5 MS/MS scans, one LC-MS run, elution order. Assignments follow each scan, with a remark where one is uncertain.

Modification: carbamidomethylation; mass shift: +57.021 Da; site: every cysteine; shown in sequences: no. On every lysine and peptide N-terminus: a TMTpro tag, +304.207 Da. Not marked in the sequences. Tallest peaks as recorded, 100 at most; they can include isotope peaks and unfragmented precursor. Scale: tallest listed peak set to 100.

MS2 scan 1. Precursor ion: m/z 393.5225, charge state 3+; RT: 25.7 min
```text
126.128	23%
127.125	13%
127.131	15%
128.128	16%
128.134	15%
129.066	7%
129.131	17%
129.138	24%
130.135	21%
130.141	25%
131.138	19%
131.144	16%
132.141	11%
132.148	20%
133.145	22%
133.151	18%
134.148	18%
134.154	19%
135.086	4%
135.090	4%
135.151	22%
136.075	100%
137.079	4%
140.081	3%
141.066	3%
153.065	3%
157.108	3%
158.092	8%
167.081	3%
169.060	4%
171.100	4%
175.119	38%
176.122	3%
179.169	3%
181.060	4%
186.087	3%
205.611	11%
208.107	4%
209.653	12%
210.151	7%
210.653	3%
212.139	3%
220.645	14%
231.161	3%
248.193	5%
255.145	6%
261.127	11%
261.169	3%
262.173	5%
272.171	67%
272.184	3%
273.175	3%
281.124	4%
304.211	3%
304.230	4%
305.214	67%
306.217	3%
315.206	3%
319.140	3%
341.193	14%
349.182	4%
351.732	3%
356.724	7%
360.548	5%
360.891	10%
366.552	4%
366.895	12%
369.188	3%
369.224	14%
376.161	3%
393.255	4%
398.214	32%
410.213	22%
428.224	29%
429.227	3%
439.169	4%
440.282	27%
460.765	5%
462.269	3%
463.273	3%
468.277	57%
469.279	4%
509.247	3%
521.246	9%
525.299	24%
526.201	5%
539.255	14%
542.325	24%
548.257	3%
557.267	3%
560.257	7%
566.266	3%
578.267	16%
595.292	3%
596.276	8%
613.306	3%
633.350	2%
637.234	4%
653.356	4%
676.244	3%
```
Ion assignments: 126.13 reporter ion, 127.13 reporter ion, 127.13 reporter ion, 128.13 reporter ion, 128.13 reporter ion, 129.13 reporter ion, 129.14 reporter ion, 130.14 reporter ion, 130.14 reporter ion, 131.14 reporter ion, 131.14 reporter ion, 132.14 reporter ion, 132.15 reporter ion, 133.15 reporter ion, 133.15 reporter ion, 134.15 reporter ion, 134.15 reporter ion, 135.15 reporter ion, 136.08 Imm-Y, 137.08 Imm-Y isotope, 157.11 y1-H2O+, 158.09 y1-NH3+, 171.10 y3-H3PO4++, 175.12 y1+, 176.12 y1+ isotope, 186.09 GQ internal, 255.15 y2-NH3+, 272.17 y2+, 273.18 y2+ isotope, 305.21 intact tag, 306.22 intact tag isotope, 341.19 y3-H3PO4+, 428.22 y4-H3PO4+, 429.23 y4-H3PO4+ isotope, 439.17 y3+, 440.28 a1+, 468.28 b1+, 469.28 b1+ isotope, 525.30 b2+, 526.20 y4+, 613.31 y6-H3PO4+, 637.23 y5-NH3+, 653.36 b3+
Putative peptide: YGQSS[+79.9663]PR
How sure: 99%
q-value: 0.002

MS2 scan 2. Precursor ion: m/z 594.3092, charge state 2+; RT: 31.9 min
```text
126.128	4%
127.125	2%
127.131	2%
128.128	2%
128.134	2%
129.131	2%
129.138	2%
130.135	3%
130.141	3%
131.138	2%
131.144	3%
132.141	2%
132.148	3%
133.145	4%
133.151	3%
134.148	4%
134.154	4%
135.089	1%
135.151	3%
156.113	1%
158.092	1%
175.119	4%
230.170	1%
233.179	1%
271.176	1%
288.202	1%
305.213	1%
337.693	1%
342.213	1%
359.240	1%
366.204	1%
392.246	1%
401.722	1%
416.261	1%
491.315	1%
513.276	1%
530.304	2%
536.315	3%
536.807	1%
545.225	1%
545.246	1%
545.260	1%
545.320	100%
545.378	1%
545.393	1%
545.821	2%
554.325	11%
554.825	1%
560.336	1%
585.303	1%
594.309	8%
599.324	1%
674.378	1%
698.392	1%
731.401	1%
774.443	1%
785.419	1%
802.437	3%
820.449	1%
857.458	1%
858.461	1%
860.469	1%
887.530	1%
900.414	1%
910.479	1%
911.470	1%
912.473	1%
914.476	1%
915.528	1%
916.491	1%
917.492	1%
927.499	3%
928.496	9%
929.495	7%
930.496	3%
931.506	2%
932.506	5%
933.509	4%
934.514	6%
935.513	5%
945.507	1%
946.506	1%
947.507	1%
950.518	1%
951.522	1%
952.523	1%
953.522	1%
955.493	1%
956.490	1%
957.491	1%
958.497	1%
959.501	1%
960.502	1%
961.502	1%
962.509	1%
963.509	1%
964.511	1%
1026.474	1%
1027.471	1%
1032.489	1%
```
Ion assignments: 126.13 reporter ion, 127.13 reporter ion, 127.13 reporter ion, 128.13 reporter ion, 128.13 reporter ion, 129.13 reporter ion, 129.14 reporter ion, 130.14 reporter ion, 130.14 reporter ion, 131.14 reporter ion, 131.14 reporter ion, 132.14 reporter ion, 132.15 reporter ion, 133.15 reporter ion, 133.15 reporter ion, 134.15 reporter ion, 134.15 reporter ion, 135.15 reporter ion, 158.09 y1-NH3+, 175.12 y1+, 271.18 y2-NH3+, 288.20 y2+, 305.21 intact tag, 342.21 y3-NH3+, 359.24 y3+, 416.26 y4+, 513.28 y5-NH3+, 530.30 y5+, 545.32 parent-H3PO4++, 545.82 parent-H3PO4++ isotope, 560.34 b3-H3PO4+, 585.30 parent-H2O++, 594.31 parent++, 599.32 y6-H2O+, 674.38 b4-H3PO4+, 698.39 y7-H2O+, 731.40 b5-H3PO4+, 802.44 b6-H3PO4+, 900.41 b6+, 915.53 b7-H3PO4+
Putative peptide: S[+79.9663]VSNGALR
How sure: 50%
Other candidates: SVS[+79.9663]NGALR 40%

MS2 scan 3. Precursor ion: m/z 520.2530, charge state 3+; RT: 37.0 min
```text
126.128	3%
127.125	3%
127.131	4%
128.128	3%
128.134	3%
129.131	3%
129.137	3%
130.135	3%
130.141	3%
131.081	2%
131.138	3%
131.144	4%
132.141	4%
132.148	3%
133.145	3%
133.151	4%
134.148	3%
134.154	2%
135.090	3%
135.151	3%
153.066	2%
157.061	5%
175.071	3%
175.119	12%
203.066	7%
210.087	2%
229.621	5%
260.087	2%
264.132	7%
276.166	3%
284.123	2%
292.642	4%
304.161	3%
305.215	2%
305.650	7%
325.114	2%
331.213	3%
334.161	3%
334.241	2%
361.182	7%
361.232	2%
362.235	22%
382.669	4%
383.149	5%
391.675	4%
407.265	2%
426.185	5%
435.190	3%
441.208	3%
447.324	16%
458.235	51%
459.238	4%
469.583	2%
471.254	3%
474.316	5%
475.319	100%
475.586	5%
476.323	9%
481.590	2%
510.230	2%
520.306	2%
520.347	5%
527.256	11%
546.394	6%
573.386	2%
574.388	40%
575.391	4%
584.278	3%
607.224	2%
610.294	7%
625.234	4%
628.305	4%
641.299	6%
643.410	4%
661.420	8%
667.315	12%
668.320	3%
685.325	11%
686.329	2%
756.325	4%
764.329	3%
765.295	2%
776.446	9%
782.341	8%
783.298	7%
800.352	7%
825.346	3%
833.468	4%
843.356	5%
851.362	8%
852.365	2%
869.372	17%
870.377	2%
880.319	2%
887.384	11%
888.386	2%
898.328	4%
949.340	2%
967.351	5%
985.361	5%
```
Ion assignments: 126.13 reporter ion, 127.13 reporter ion, 127.13 reporter ion, 128.13 reporter ion, 128.13 reporter ion, 129.13 reporter ion, 129.14 reporter ion, 130.14 reporter ion, 130.14 reporter ion, 131.14 reporter ion, 131.14 reporter ion, 132.14 reporter ion, 132.15 reporter ion, 133.15 reporter ion, 133.15 reporter ion, 134.15 reporter ion, 134.15 reporter ion, 135.15 reporter ion, 175.07 SD-CO internal, 175.12 y1+, 203.07 SD internal, 229.62 y4++, 260.09 SDG internal, 264.13 y5-H3PO4++, 284.12 PGE internal, 304.16 y2+, 305.22 intact tag, 334.24 a1+, 361.18 y3+, 362.24 b1+, 383.15 y7-H2O++, 441.21 y4-NH3+, 447.32 a2+, 458.24 y4+, 459.24 y4+ isotope, 475.32 b2+, 476.32 b2+ isotope, 527.26 y5-H3PO4+, 546.39 a3+, 574.39 b3+, 575.39 b3+ isotope, 607.22 y5-H2O+, 625.23 y5+, 628.31 y6-H3PO4+, 643.41 b4-H2O+, 661.42 b4+, 685.33 y7-H3PO4+, 686.33 y7-H3PO4+ isotope, 765.30 y7-H2O+, 776.45 b5+, 783.30 y7+, 800.35 y8-H3PO4+, 833.47 b6+, 880.32 y8-H2O+, 887.38 y9-H3PO4+, 888.39 y9-H3PO4+ isotope, 898.33 y8+, 967.35 y9-H2O+, 985.36 y9+
Putative peptide: GLVSDGTS[+79.9663]PGER
How sure: 99%
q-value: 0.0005

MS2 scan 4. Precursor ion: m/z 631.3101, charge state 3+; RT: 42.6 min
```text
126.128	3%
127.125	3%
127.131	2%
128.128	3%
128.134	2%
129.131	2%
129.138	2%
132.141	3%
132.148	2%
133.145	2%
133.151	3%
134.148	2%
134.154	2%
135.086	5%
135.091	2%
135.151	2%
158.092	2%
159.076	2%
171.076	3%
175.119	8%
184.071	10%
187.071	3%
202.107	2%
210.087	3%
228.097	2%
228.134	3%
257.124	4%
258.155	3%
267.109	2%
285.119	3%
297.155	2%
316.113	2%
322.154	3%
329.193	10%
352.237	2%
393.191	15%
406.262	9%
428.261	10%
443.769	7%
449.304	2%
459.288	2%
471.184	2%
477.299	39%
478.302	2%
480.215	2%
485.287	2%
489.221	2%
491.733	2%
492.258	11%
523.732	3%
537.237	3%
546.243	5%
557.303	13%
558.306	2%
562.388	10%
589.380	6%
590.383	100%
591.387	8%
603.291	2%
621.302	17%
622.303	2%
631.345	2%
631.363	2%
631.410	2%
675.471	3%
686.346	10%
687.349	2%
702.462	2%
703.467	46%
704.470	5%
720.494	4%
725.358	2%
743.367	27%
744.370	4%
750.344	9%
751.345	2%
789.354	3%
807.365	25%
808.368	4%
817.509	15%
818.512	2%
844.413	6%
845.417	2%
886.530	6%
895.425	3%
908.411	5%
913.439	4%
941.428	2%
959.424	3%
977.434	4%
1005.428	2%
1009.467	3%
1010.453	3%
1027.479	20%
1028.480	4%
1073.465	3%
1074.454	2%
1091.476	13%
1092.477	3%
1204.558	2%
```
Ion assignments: 126.13 reporter ion, 127.13 reporter ion, 127.13 reporter ion, 128.13 reporter ion, 128.13 reporter ion, 129.13 reporter ion, 129.14 reporter ion, 132.14 reporter ion, 132.15 reporter ion, 133.15 reporter ion, 133.15 reporter ion, 134.15 reporter ion, 134.15 reporter ion, 135.15 reporter ion, 158.09 y1-NH3+, 159.08 TG internal, 175.12 y1+, 187.07 GE internal, 228.13 IN internal, 258.16 y2-CH4SO+, 316.11 GEE internal, 322.15 y2+, 329.19 y3-CH4SO+, 393.19 y3+, 406.26 b1+, 428.26 y4-CH4SO+, 449.30 a2+, 459.29 b2-H2O+, 477.30 b2+, 478.30 b2+ isotope, 489.22 y9-H3PO4++, 492.26 y4+, 546.24 y10-H3PO4++, 557.30 y5-CH4SO+, 558.31 y5-CH4SO+ isotope, 562.39 a3+, 590.38 b3+, 591.39 b3+ isotope, 603.29 y5-H2O+, 621.30 y5+, 622.30 y5+ isotope, 675.47 a4+, 686.35 y6-CH4SO+, 687.35 y6-CH4SO+ isotope, 703.47 b4+, 704.47 b4+ isotope, 743.37 y7-CH4SO+, 744.37 y7-CH4SO+ isotope, 750.34 y6+, 751.35 y6+ isotope, 789.35 y7-H2O+, 807.37 y7+, 808.37 y7+ isotope, 817.51 b5+, 818.51 b5+ isotope, 844.41 y8-CH4SO+, 845.42 y8-CH4SO+ isotope, 886.53 b6-H3PO4+, 908.41 y8+, 977.43 y9-H3PO4+, 1091.48 y10-H3PO4+, 1092.48 y10-H3PO4+ isotope, 1204.56 y11-H3PO4+
Putative peptide: TALINS[+79.9663]TGEEVAM[+15.9949]R
How sure: 99%
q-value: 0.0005

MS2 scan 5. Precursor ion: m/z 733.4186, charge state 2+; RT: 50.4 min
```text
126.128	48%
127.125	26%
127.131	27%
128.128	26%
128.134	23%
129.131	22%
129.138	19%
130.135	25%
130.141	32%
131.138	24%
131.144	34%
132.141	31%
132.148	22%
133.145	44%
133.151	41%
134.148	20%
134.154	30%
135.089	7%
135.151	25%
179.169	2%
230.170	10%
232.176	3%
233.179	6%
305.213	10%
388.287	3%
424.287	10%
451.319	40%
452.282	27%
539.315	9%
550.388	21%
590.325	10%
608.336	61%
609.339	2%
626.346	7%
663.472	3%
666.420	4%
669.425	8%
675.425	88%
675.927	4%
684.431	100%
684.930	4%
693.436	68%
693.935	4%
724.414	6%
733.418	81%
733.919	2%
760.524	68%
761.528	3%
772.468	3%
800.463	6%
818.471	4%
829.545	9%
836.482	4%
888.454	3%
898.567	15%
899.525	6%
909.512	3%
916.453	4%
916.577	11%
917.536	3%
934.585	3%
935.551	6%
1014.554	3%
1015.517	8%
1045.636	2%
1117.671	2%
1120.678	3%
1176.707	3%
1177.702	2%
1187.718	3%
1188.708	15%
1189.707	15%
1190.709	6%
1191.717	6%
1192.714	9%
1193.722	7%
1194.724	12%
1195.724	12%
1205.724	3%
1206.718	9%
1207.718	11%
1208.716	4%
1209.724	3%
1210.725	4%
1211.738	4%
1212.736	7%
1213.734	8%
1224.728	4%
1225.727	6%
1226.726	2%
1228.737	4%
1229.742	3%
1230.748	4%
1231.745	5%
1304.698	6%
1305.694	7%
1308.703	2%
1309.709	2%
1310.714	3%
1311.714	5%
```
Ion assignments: 126.13 reporter ion, 127.13 reporter ion, 127.13 reporter ion, 128.13 reporter ion, 128.13 reporter ion, 129.13 reporter ion, 129.14 reporter ion, 130.14 reporter ion, 130.14 reporter ion, 131.14 reporter ion, 131.14 reporter ion, 132.14 reporter ion, 132.15 reporter ion, 133.15 reporter ion, 133.15 reporter ion, 134.15 reporter ion, 134.15 reporter ion, 135.15 reporter ion, 305.21 intact tag, 424.29 a1+, 451.32 y1+, 452.28 b1+, 539.32 b2+, 550.39 y2+, 608.34 b3-H3PO4+, 609.34 b3-H3PO4+ isotope, 663.47 y3+, 684.43 parent-H3PO4++, 684.93 parent-H3PO4++ isotope, 724.41 parent-H2O++, 733.42 parent++, 733.92 parent++ isotope, 760.52 y4+, 761.53 y4+ isotope, 818.47 b5-H3PO4+, 829.55 y5-H3PO4+, 888.45 a5+, 909.51 y5-H2O+, 916.45 b5+, 916.58 y6-H3PO4+, 917.54 b6-H3PO4+, 1014.55 y6+, 1015.52 b6+
Putative peptide: FSS[+79.9663]PIVK
How sure: 98%

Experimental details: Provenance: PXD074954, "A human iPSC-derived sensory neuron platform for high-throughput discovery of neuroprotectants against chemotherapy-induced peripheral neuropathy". Organism of origin: Homo sapiens. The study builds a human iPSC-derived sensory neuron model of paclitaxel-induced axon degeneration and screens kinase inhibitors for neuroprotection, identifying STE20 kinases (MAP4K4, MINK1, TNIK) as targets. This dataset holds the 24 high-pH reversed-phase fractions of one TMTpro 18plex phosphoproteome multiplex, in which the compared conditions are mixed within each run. Experimental condition: run type: fraction series; extract: Fe-NTA phosphopeptide enrichment; fraction: 23. Proteins were subjected to digestion with trypsin. Note that the data were acquired on Orbitrap Ascend with HCD fragmentation.